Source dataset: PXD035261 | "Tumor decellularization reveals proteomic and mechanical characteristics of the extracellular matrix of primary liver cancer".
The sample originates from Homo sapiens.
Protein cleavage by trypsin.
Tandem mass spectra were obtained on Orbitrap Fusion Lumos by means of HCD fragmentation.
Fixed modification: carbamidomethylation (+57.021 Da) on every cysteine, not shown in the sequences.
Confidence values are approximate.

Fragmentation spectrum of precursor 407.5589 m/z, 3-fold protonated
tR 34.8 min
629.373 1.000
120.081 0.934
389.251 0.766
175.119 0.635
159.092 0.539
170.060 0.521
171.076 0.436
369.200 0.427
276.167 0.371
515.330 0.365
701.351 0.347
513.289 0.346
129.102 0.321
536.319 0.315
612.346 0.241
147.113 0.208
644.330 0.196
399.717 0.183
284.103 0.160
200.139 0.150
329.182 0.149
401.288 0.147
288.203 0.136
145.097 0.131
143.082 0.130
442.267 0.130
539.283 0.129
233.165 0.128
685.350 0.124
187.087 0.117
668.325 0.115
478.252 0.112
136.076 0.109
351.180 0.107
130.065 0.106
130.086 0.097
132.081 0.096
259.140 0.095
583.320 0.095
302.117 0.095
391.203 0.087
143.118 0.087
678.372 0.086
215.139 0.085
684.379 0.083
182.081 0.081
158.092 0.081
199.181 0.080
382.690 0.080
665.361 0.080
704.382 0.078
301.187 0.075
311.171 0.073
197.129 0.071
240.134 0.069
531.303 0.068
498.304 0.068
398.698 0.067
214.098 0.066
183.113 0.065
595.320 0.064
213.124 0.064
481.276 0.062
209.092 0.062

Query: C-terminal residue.
The residue is arginine (R).

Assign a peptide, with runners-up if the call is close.
KAELNEFLTR
Conf.: 0.99
Other candidates: none

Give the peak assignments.
120.08 immonium F | 389.25 y3+ | 175.12 y1+ | 276.17 y2+ | 536.32 y4+ | 200.14 b2+ | 329.18 b3+ | 442.27 b4+ | 539.28 b5-NH3+ | 685.35 b6+ | 668.33 b6-NH3+ | 259.14 y2-NH3+ | 158.09 y1-NH3+ | 665.36 y5+ | 301.19 a3+ | 311.17 b3-H2O+ | 183.11 b2-NH3+ | 213.12 b4-NH3++

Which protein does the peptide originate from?
Small ribosomal subunit protein uS3 (RPS3, P23396), residues 18 to 27.

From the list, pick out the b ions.
b2, b3, b4 and b6.

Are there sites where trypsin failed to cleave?
Count: 1. Location: after K1.